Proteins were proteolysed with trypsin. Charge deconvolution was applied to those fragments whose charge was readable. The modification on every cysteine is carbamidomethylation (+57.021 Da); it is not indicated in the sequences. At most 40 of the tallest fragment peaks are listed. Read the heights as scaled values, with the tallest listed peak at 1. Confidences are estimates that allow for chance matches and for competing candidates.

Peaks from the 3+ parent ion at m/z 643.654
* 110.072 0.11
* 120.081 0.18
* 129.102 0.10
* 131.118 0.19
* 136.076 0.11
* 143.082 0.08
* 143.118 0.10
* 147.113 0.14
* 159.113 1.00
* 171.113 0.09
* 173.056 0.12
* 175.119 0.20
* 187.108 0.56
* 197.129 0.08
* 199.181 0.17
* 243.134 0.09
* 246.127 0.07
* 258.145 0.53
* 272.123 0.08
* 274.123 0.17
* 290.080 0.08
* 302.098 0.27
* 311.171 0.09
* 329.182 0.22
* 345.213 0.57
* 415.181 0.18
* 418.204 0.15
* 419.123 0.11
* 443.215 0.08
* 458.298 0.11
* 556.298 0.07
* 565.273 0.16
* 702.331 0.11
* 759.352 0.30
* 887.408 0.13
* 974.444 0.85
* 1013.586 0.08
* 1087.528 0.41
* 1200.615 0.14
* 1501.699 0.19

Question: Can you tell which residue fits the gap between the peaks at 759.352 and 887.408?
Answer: A gap of 128.056 fits glutamine (Q), residue mass 128.059.

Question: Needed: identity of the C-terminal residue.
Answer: Arginine, symbol R.

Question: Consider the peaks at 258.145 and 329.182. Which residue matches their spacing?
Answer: The gap is 71.037, which matches alanine (A), residue mass 71.037.

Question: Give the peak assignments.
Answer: {"110.072": "H immonium", "120.081": "F immonium", "143.082": "int. AA", "143.118": "int. VA-CO", "159.113": "a2", "171.113": "int. VA", "173.056": "int. GD", "175.119": "y1", "187.108": "b2", "243.134": "int. EL", "258.145": "b3", "272.123": "int. VGD", "302.098": "int. GDE", "311.171": "b4-H2O", "329.182": "b4", "415.181": "int. GDEL", "418.204": "y4", "565.273": "y5", "702.331": "y6", "759.352": "y7", "887.408": "y8", "974.444": "y9", "1087.528": "y10", "1200.615": "y11", "1501.699": "y14"}

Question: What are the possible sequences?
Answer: SVAAVGDELISQGHFGADR
Reliability: almost certain

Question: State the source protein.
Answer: Spectrin beta chain, non-erythrocytic 2 (LOC118267743, A0A9R0DMT1, Spodoptera frugiperda), residues 693 to 711; number of other genes with the same peptide: 2.

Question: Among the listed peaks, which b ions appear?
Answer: b2, b3 and b4.

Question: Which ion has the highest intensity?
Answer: Peak m/z 159.113 -> a2: the first 2 residues (SV), charge 1+, minus CO.

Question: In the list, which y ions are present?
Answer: y1, y4, y5, y6, y7, y8, y9, y10, y11 and y14.